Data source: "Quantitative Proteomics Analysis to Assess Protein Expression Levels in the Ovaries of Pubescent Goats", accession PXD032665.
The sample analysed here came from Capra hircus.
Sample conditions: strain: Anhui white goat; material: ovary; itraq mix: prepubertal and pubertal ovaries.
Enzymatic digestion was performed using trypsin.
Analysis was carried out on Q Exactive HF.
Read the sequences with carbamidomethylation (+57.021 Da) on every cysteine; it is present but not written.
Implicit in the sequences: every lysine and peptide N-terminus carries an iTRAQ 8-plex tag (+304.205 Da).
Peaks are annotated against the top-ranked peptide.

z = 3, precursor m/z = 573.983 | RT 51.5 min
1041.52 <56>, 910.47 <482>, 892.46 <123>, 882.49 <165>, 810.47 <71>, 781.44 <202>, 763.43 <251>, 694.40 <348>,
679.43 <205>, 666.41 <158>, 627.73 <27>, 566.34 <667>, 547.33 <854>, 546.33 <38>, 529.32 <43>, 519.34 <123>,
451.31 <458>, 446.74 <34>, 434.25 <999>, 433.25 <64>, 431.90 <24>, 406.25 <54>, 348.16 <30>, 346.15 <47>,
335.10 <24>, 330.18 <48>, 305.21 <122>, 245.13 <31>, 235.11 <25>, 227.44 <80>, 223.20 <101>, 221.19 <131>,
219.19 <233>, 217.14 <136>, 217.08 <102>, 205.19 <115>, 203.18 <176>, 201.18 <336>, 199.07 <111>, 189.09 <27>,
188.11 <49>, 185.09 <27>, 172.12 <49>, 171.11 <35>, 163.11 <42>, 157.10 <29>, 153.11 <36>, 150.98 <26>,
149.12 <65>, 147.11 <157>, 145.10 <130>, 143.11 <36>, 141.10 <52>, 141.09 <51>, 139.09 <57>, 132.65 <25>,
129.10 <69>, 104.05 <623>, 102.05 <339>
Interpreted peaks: 451.31 y1 +K, 566.34 y2 +D, 679.43 y3 +L, 810.47 y4 +M, 434.25 b1 +E, 547.33 b2 +L, 694.40 b3 +F, 781.44 b4 +S, 910.47 b5 +E, 1041.52 b6 +M, 529.32 b2-H2O, 763.43 b4-H2O, 892.46 b5-H2O, 406.25 a1, 519.34 a2, 666.41 a3, 882.49 a5, 189.09 SE-CO internal, 199.07 SE-H2O internal, 217.08 SE internal, 217.14 ML-CO internal, 235.11 FS internal, 245.13 ML internal, 102.05 imm. E, 104.05 imm. M
Putative peptide: ELFSEMLDK
P(correct): 99%
Formula: C63[13C]14H126N16[15N]2O23S
Explained intensity: 72%
Bonds covered: 8 of 8
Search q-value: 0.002
Source protein: Intraflagellar transport 27 (IFT27, A0A8C2NGW9)
Order taken from the database: none